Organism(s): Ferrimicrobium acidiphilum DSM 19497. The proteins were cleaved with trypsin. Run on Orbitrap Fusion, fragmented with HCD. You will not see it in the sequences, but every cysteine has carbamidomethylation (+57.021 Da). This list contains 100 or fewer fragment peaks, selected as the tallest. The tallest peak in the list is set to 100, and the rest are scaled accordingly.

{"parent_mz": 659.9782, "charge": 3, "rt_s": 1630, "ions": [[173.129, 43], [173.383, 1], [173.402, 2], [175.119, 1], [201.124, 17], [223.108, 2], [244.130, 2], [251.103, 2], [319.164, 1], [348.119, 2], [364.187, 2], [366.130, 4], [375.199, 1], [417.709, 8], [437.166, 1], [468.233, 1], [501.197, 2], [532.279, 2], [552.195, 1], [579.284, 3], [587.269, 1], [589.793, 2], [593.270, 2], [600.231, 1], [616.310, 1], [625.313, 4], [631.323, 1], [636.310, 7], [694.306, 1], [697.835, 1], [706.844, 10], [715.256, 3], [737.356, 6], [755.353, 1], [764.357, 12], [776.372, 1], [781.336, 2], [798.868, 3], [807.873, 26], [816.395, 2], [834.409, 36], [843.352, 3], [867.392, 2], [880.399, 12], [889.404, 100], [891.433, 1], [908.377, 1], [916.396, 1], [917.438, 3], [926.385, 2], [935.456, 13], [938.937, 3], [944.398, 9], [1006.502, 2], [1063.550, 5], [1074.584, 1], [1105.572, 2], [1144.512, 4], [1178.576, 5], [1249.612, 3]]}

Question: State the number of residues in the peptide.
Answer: Its length is 18 residues.

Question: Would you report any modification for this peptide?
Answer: No, none.

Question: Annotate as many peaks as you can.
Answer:
175.119	y1
375.199	y3
579.284	y5
636.310	y6
737.356	y7
834.409	y8
417.709	y8++
935.456	y9
468.233	y9++
1063.550	y10
532.279	y10++
1178.576	y11
589.793	y11++
1249.612	y12
625.313	y12++
706.844	y13++
764.357	y14++
807.873	y15++
889.404	y16++
593.270	y16+++
938.937	y17++
201.124	b2
364.187	b3
1144.512	b10
816.395	y8-H2O
917.438	y9-H2O
616.310	y12-H2O++
697.835	y13-H2O++
755.353	y14-H2O++
798.868	y15-H2O++
880.399	y16-H2O++
173.129	a2
223.108	YS-CO internal
244.130	DK internal
251.103	YS internal
348.119	YSD-H2O internal
366.130	YSD internal
437.166	SDYA internal

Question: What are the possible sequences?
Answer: TVYSDYADKTPTGGFAER 0.99